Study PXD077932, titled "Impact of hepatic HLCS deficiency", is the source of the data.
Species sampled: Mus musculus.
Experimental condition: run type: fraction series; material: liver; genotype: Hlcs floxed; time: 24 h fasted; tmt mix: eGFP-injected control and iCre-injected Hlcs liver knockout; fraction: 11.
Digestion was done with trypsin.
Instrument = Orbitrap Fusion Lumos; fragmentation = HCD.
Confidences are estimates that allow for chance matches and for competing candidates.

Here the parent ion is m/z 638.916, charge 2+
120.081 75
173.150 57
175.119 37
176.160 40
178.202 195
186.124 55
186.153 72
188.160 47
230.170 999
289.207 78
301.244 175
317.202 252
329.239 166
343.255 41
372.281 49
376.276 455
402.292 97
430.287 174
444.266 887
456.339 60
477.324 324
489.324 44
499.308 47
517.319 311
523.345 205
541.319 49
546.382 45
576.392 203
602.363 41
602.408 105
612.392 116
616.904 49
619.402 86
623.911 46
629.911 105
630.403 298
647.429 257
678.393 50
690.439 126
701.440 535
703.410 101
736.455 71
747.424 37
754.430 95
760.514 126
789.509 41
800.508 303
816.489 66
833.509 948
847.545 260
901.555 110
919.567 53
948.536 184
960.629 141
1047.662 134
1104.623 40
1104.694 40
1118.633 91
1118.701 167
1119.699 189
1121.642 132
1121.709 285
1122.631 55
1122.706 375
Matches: {"(tmt)-SLSLAVTK(tmt)": "firm, 99%"}
Elemental formula: C52[13C]8H107N11[15N]2O16
Calculated monoisotopic mass: 1275.8168 Da
Matched intensity: 48%
Protein match: Homogentisate 1,2-dioxygenase (Hgd, O09173)
Position in protein: 403-410
Neutral mass: 1275.817 Da
Termini: one end was not made by the enzyme
Stretches of unproven order: none
Fragment annotation: cleaved tag at 230.170, a1 at 289.207, b1 at 317.202, y1 at 376.276, a2 at 402.292, b2 at 430.287, y2 at 477.324, a3 at 489.324, b3-H2O at 499.308, b3 at 517.319, y3 at 576.392, a4 at 602.408, b4-H2O at 612.392, prec-H2O++ at 629.911, b4 at 630.403, y4 at 647.429, b5 at 701.440, y5 at 760.514, b6 at 800.508, y6 at 847.545, b7 at 901.555, y7 at 960.629